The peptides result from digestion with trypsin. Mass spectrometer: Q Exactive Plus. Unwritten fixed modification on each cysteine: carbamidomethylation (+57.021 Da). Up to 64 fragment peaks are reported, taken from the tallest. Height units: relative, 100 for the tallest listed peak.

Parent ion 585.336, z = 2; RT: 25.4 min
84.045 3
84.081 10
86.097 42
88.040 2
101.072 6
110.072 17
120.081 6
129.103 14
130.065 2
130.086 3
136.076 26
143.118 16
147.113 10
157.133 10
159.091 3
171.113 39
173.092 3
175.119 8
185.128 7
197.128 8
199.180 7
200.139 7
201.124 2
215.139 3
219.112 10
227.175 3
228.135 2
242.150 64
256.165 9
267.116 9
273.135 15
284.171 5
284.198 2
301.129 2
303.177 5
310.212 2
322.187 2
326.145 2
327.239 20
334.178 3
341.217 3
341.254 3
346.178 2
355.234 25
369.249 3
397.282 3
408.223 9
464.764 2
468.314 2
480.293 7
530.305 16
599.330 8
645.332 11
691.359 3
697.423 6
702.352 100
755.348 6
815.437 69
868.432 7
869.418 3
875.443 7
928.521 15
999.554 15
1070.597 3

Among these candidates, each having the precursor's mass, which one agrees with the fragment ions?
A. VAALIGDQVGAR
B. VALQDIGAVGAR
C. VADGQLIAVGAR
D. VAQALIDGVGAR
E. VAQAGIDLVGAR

A

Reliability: 99%
Fragment ions:
* 702.352 = y7
* 815.437 = y8
* 242.150 = b3
* 86.097 = immonium L/I
* 171.113 = b2
* 355.234 = b4
* 327.239 = a4
* 530.305 = y5
* 143.118 = a2
* 928.521 = y9
* 999.554 = y10
* 645.332 = y6
* 157.133 = internal-AL-CO
* 256.165 = internal-AAL
* 408.223 = y8(2+)
* 175.119 = y1
* 200.139 = internal-QV-CO
* 199.180 = internal-LI-CO
* 185.128 = internal-AL
* 101.072 = immonium Q
* 303.177 = y3
* 1070.597 = y11
* 369.249 = internal-AALI
* 84.045 = immonium Q-NH3
* 227.175 = internal-LI
* 88.040 = immonium D
* 464.764 = y9(2+)
* 468.314 = b5
* 284.198 = internal-LIG
* 228.135 = internal-QV